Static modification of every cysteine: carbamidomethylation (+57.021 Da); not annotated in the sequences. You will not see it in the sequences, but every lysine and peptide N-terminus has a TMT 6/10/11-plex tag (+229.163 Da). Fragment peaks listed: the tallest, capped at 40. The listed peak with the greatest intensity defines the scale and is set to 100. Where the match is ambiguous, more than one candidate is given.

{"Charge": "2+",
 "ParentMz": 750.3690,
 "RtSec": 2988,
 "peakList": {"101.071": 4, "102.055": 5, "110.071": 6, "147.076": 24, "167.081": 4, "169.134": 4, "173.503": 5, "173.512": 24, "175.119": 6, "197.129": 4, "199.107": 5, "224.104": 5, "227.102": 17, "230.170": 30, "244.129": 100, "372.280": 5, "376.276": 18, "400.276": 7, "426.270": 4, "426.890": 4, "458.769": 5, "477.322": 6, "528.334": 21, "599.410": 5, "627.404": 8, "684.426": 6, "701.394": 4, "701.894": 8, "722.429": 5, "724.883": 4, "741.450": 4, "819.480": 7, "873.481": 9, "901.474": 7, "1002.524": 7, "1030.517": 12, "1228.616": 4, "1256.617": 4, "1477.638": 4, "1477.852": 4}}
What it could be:
1. GLQVGGCEPEPQ (99%)
Mass error: -3.6 ppm; Matched intensity: 67%; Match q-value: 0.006; From protein: Thimet oligopeptidase (THOP1, P52888); Position in protein: 676-687; Neutral mass: 1498.723 Da; Peptide ends: one end was not made by the enzyme; Order not shown by the fragments: G1-L2, P9-E10
Ion assignments: 101.07 immonium Q, 102.06 immonium E, 147.08 y1, 227.10 y2-NH3, 230.17 intact tag, 244.13 y2, 372.28 a2, 400.28 b2, 528.33 b3, 599.41 a4, 627.40 b4, 684.43 b5, 741.45 b6, 873.48 a7, 901.47 b7, 1002.52 a8, 1030.52 b8, 1228.62 a10, 1256.62 b10

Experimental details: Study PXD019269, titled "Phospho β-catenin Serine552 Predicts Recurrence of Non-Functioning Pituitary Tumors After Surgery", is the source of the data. organism=Homo sapiens. SDS lysis of frozen tumour tissue, pooling per subgroup, trypsin digestion, TMT 4-plex labelling, basic pH RP fractionation into 12 fractions, TiO2 phosphopeptide enrichment; nanoLC-MS/MS on Orbitrap Fusion/Velos, HCD, data-dependent. enzyme=trypsin. Which fragmentation method? HCD.